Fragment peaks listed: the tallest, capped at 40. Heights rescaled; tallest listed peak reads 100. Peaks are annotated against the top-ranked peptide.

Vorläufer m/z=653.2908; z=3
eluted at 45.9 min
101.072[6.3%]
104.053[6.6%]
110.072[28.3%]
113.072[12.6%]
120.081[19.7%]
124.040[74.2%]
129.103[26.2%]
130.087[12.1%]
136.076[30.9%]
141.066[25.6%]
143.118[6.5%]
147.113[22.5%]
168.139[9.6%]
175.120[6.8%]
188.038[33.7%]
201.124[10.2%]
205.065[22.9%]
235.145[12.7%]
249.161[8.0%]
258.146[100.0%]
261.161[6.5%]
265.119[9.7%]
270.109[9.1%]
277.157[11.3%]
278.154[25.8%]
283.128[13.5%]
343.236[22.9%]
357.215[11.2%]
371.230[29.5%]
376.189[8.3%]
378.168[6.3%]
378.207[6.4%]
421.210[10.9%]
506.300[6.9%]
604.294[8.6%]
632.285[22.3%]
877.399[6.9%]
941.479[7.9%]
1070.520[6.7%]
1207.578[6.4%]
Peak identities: 104.053 imm(M); 110.072 imm(H); 120.081 imm(F); 129.103 y1-H2O; 130.087 y1-NH3; 141.066 b2-CH4SO; 147.113 y1; 205.065 b2; 270.109 b3-CH4SO; 278.154 y2; 604.294 y10(2+); 877.399 y15(2+); 941.479 y8; 1070.520 y9; 1207.578 y10
Ranking:
* GM[Oxidation]ESC[Carbamidomethyl]GIHETTFNSIMK [fairly high]
Modified residues: oxidation on M2 and carbamidomethylation on C5
Monoisotopic mass: 1956.8380 Da
Precursor error: +6.4 ppm
Bond coverage: 6 of 16
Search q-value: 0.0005

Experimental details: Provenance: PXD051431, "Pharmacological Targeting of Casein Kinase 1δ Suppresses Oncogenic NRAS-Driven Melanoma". Species: Homo sapiens. The sample: strain: SK-MEL-103; material: cells; treatment: bait: FLAG-S-NRAS Q61R; extract: tandem affinity purification (anti-FLAG then S-protein). Enzymatic digestion was performed using trypsin. Peptides were fragmented with HCD and the spectra were recorded on Q Exactive.